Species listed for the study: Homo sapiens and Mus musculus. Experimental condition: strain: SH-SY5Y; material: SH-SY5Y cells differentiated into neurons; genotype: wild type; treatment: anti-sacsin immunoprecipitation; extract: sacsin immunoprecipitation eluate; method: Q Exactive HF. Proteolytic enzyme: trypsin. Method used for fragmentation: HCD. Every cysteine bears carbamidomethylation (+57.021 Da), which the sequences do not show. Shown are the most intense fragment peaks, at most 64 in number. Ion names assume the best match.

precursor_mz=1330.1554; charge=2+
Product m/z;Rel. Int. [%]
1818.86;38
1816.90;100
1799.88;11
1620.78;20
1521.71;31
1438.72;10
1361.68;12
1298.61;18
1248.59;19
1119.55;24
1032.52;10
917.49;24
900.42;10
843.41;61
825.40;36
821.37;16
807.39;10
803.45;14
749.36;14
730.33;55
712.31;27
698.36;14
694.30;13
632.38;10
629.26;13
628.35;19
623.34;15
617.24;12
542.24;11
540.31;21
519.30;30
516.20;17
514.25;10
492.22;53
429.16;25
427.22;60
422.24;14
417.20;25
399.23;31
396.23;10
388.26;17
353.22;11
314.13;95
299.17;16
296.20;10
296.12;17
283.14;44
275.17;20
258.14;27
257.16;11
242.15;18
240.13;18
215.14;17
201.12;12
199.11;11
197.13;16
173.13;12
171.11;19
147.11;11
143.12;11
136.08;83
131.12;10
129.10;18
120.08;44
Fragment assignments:
129.10: y1-H2O+
147.11: y1+
171.11: int. PT-CO
197.13: b2-H2O+
199.11: int. PT
215.14: b2+
242.15: int. IQ
257.16: y2-H2O+
258.14: y2-NH3+
275.17: y2+
296.12: int. DPT-H2O
296.20: int. PVV
314.13: int. DPT
388.26: y3+
417.20: b4+
427.22: int. PTDI
429.16: int. DPTD
514.25: b5+
519.30: y4+
623.34: int. PTDIPV
632.38: y5+
698.36: int. PVVCLE
730.33: b7+
803.45: y7+
825.40: b8-H2O+
843.41: b8+
917.49: y8+
1032.52: y9+
1119.55: y10+
1248.59: y11+
1361.68: y12+
1521.71: y13+
1620.78: y14+
1799.88: y16-NH3+
1816.90: y16+
Possible identities:
  LTSDPTDIPVVCLESDNGNIMIQK: confident
Modified residues: only the fixed ones | Elemental formula: C112H187N29O41S2 | Monoisotopic mass: 2658.2881 Da | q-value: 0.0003 | Stretches of unproven order: L1-T2, S3-D4, T6-D7, P9-V10, G18-N19